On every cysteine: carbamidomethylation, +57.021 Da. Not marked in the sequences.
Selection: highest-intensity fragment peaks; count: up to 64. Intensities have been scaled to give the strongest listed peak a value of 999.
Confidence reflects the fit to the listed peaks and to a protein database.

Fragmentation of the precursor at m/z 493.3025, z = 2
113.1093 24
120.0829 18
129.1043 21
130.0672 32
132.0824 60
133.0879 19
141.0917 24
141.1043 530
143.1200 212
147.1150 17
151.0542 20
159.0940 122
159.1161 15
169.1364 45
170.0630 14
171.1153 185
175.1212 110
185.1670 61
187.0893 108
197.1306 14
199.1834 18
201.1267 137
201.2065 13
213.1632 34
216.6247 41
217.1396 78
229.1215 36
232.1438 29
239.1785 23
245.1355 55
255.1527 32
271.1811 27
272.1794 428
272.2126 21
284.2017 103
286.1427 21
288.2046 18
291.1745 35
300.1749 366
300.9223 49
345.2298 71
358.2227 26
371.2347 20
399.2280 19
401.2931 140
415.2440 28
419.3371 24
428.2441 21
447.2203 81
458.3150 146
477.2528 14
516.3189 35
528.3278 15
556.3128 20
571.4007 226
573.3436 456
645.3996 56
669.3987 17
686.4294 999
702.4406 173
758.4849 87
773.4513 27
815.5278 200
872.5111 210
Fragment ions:
175.1212 → y_1
288.2046 → y_2
401.2931 → y_3
516.3189 → y_4
573.3436 → y_5
686.4294 → y_6
872.5111 → y_7
300.1749 → b_2
271.1811 → y_2-NH3
556.3128 → y_5-NH3
669.3987 → y_6-NH3
428.2441 → y_7-NH3²⁺
272.1794 → a_2
143.1200 → IG-CO internal
171.1153 → IG internal
201.1267 → DI-CO internal
229.1215 → DI internal
286.1427 → IGD internal
399.2280 → IGDI internal
159.0940 → imm(W)
Putative peptide: IWIGDILR - 99%
Modified residues: none
Intensity explained: 57%
Neutral mass: 984.590 Da

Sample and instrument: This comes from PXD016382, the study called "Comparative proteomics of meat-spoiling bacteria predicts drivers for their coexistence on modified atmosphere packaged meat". Conditions of this sample: material: bacterial cells; medium: meat simulation medium; time: exponential growth phase. The peptides come from proteins digested with trypsin. Note that the data were acquired on Q Exactive HF-X with HCD fragmentation.